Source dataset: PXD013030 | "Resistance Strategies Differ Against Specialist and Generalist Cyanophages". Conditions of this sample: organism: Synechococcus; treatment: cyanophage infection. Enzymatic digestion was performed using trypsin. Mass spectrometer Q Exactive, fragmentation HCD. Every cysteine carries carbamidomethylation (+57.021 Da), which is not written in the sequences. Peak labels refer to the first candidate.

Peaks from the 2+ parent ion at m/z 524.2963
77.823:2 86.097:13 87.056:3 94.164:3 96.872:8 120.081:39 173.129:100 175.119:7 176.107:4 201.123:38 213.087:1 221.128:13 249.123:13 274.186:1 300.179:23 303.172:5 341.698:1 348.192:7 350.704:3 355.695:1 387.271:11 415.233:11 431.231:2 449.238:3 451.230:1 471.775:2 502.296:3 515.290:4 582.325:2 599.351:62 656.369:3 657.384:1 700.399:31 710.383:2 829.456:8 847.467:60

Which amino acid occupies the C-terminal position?
That is arginine (R).

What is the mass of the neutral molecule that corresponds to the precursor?
1046.578 Da, obtained as 2 × (m/z − 1.00728).

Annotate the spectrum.
y1 +R at 175.119; y2 +V at 274.186; y3 +L at 387.271; y4 +D at 502.296; y5 +P at 599.351; y5^2+ at 300.179; y6 +T at 700.399; y6^2+ at 350.704; y7 +F at 847.467; b2 +SL at 201.123; b3 +F at 348.192; b4 +T at 449.238; y5-NH3 at 582.325; y6-H2O^2+ at 341.698; y7-H2O at 829.456; y7-H2O^2+ at 415.233; y8-H2O^2+ at 471.775; b4-H2O at 431.231; a2 at 173.129; p-H2O^2+ at 515.290; int PD at 213.087; int FT-CO at 221.128; int FT at 249.123; immonium L/I at 86.097; immonium F at 120.081

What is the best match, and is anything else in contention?
1) SLFTPDLVR	99%

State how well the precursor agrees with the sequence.
Computed m/z 524.2953, giving +1.9 ppm error.

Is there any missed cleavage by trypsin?
There are none.